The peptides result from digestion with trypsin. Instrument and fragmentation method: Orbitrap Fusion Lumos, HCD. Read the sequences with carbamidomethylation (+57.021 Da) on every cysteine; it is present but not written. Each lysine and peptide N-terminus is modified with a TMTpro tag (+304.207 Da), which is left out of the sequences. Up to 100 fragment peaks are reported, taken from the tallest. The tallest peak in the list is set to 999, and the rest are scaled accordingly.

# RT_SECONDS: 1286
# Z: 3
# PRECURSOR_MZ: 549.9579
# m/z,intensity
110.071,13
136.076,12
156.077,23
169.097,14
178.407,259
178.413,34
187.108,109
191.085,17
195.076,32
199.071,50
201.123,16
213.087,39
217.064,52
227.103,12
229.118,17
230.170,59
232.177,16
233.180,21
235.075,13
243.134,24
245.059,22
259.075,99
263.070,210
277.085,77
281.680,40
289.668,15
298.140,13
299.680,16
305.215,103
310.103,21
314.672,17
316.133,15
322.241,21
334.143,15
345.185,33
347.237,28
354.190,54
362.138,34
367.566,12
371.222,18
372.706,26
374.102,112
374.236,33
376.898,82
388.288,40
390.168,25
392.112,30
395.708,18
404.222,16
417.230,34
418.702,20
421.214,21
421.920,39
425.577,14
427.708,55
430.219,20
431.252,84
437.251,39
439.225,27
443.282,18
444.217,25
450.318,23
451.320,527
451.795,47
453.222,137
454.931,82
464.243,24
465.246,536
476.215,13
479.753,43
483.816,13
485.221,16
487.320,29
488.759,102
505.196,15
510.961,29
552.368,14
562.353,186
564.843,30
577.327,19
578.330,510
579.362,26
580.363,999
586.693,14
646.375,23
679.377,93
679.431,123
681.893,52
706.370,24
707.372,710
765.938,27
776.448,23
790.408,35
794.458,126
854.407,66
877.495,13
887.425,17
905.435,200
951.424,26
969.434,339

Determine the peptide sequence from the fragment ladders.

Neutral mass 1646.852 Da (precursor m/z 549.9579, 3+).

y series, read from the C-terminus, beginning at water plus a proton (19.018):
y1 451.320: +432.302 = K(+304.21)
y2 580.363: +129.043 = E
y3 679.431: +99.068 = V
y4 794.458: +115.027 = D
MH+ - last y ion: 853.40 = a gap, not read here

b series, read from the N-terminus, beginning at a proton (1.007):
b1 465.246: +464.239 = C(+57.02) with the terminal +304.21
b2 578.330: +113.084 = L/I
b3 707.372: +129.042 = E
b4 854.407: +147.035 = M(+15.99)
b5 969.434: +115.027 = D
Step from the final b ion to the whole peptide (MH+ - H2O): 660.41 = a gap, not read here

For the matched peptide, CLEM(ox)DVEK, the calculated mass is 1646.850 Da. Note that the steps do not separate L from I.

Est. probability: 99%
Peaks accounted for:
internal VE-CO: 201.12
internal VE: 229.12
internal M(ox)D-CO: 235.08
internal LE: 243.13
internal EM(ox)-H2O: 259.08
internal M(ox)D: 263.07
internal EM(ox): 277.09
y2-H2O^2+: 281.68
cleaved tag: 305.22
internal M(ox)DV: 362.14
internal EM(ox)D-H2O: 374.10
internal LEM(ox): 390.17
internal EM(ox)D: 392.11
a1: 437.25
y1: 451.32
b1: 465.25
internal LEM(ox)D: 505.20
y2-H2O: 562.35
b2: 578.33
y2: 580.36
a3: 679.38
y3: 679.43
b3: 707.37
y4-H2O: 776.45
b4-CH4SO: 790.41
y4: 794.46
b4: 854.41
y5-CH4SO: 877.50
b5-CH4SO: 905.44
b5-H2O: 951.42
b5: 969.43